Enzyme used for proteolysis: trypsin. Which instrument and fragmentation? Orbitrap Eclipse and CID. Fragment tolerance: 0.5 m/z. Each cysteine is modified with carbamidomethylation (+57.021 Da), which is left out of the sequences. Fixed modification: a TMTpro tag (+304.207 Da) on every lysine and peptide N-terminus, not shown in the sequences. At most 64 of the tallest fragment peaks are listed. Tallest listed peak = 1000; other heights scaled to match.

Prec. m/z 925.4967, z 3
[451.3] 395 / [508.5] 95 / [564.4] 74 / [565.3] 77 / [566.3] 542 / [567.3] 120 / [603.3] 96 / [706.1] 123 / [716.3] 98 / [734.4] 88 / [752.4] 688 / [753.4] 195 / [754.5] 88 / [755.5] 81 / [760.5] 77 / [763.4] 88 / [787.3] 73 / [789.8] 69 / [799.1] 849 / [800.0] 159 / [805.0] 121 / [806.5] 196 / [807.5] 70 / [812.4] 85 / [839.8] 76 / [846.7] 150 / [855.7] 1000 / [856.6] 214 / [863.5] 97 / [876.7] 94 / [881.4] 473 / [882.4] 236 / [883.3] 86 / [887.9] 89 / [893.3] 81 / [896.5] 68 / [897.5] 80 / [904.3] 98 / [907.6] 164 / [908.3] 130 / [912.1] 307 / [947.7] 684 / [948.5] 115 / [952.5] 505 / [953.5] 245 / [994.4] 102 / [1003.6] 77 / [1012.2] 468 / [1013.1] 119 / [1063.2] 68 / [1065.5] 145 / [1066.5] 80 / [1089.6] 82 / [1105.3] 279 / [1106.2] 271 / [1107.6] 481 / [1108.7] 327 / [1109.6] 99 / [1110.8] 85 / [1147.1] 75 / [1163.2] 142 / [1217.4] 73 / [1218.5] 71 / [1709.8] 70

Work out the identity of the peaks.
| m/z | ion |
|---|---|
| 451.3 | y1 |
| 566.3 | y2 |
| 752.4 | y3 |
| 881.4 | y4 |
| 952.5 | y5 |
| 1065.5 | y6 |
| 806.5 | b4 |
| 893.3 | b5 |
| 994.4 | b6 |
| 1107.6 | b7 |
| 706.1 | b10++ |
| 763.4 | b11++ |
| 799.1 | b12++ |
| 1709.8 | b13 |
| 855.7 | b13++ |
| 912.1 | b14++ |
| 947.7 | b15++ |
| 1012.2 | b16++ |
| 1105.3 | b17++ |
| 734.4 | y3-H2O |
| 863.5 | y4-H2O |
| 1089.6 | b7-H2O |
| 789.8 | b12-H2O++ |
| 846.7 | b13-H2O++ |
| 567.3 | y2 isotope |
| 753.4 | y3 isotope |
| 807.5 | b4 isotope |
| 882.4 | y4 isotope |
| 953.5 | y5 isotope |
| 1066.5 | y6 isotope |
| 1108.7 | b7 isotope |

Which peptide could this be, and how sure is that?
TTWLSTISDTDALLAEWDK [secure]

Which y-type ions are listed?
y1, y2, y3, y4, y5 and y6.

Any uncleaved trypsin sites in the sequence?
Missed cleavages: none.

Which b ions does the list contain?
b4, b5, b6, b7, b10, b11, b12, b13, b14, b15, b16 and b17.

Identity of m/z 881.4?
You are looking at y4 at m/z 881.4, which corresponds to the last 4 residues (EWDK), charge 1+.